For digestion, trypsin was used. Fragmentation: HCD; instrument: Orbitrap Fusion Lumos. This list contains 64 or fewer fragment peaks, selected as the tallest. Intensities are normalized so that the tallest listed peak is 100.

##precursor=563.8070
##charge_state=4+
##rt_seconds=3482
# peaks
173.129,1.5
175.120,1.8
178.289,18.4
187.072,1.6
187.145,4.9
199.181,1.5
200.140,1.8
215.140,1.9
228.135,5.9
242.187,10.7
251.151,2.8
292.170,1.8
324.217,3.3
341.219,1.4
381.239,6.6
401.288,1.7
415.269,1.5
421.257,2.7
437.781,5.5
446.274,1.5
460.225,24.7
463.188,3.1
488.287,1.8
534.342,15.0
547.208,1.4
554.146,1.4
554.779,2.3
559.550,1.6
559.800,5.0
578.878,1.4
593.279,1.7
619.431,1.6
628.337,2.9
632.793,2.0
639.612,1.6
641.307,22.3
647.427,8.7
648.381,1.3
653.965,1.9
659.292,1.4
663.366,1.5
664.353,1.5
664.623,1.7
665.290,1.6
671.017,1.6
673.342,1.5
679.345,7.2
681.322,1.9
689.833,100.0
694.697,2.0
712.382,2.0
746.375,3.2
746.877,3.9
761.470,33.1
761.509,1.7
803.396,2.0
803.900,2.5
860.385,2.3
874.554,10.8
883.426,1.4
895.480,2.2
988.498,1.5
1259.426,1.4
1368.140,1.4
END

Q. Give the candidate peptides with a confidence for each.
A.
#1 HLGLLLNIPPC(cam)ENQHDLLR - confident, 99%

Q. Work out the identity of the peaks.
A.
y1 175.120
LN-CO internal 200.140
LN internal 228.135
b2 251.151
b6^2 324.217
LLN internal 341.219
b7^2 381.239
y3 401.288
b4 421.257
b8^2 437.781
y11^3 460.225
b5 534.342
prec-NH3^4 559.550
a6 619.431
y10-NH3^2 632.793
y10^2 641.307
b6 647.427
y11-NH3^2 681.322
y11^2 689.833
y12^2 746.375
y12^2 13C 746.877
b7 761.470
y13^2 803.396
y13^2 13C 803.900
b8 874.554
y7 895.480

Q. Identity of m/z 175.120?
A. That peak, m/z 175.120, is y1: the last residue (R), charge 1+.